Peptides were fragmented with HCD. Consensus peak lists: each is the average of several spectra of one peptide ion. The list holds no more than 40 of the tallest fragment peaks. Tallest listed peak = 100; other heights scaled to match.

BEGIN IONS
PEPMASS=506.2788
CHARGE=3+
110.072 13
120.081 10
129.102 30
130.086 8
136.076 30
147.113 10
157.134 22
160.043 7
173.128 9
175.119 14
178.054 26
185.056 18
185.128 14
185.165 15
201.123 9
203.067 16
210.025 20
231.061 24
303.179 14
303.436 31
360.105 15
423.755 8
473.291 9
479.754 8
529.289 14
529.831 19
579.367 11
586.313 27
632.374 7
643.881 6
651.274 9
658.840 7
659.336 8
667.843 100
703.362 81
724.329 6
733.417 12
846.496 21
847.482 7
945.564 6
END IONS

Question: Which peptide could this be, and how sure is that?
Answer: DDEVIVLTGKDKGK, 0.99

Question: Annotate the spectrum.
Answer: 129.102 y(1)-H2O, 130.086 y(1)-NH3, 147.113 y(1), 203.067 a(2), 231.061 b(2), 360.105 b(3), 423.755 y(8)++, 473.291 y(9)++, 529.831 y(10)++, 579.367 y(11)++, 632.374 y(6), 643.881 y(12)++, 733.417 y(7), 846.496 y(8), 945.564 y(9)